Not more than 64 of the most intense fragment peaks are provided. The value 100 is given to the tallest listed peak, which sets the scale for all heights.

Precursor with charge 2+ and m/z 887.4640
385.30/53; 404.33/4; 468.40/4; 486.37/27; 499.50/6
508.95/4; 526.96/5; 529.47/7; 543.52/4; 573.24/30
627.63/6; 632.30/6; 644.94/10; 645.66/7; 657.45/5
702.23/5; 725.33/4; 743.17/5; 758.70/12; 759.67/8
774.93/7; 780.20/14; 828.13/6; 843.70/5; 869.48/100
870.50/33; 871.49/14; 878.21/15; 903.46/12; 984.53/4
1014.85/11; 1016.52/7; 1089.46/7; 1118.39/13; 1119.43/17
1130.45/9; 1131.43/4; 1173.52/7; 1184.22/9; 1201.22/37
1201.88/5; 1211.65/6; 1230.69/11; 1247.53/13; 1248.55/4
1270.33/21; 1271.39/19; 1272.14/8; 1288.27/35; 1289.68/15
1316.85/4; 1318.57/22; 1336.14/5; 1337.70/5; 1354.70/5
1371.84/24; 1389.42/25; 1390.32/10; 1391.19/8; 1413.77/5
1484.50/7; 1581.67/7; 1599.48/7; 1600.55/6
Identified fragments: 385.30 y3 | 486.37 y4 | 573.24 y5 | 725.33 b7-H2O | 743.17 b7 | 780.20 y14²⁺ | 878.21 parent-H2O²⁺ | 903.46 b8 | 1016.52 b9 | 1118.39 y10 | 1130.45 b10 | 1131.43 b10 iso1 | 1173.52 a11 | 1201.22 b11 | 1247.53 y11 | 1248.55 y11 iso1 | 1288.27 b12 | 1318.57 y12 | 1389.42 b13 | 1390.32 b13 iso1 | 1413.77 y13-H2O | 1581.67 b15-H2O
Peptide matches:
#1 ITQIAESC[+57.0215]LNASTPLR - 0.99
Theoretical neutral mass: 1772.9091 Da
Explained intensity: 44%
Backbone bonds with an ion: 11 of 15
Source protein: Os01g0511200 protein (Os01g0511200, Q5QN66)
Position in protein: 88-103
Organism: Oryza sativa
Order not fixed by the main ion series: I1-T2, Q3-I4, P14-R16

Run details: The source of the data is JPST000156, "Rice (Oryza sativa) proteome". Sample organism: Oryza sativa. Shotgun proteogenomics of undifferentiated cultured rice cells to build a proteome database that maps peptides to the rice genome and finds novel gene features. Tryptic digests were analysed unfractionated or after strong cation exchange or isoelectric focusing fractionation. Sample details: material: undifferentiated cultured cells; extract: tryptic digest; fraction: IEF fraction 4. The peptides result from digestion with trypsin. Instrument = LTQ Orbitrap. Fragments were measured at unit resolution, so match them within 0.5 m/z.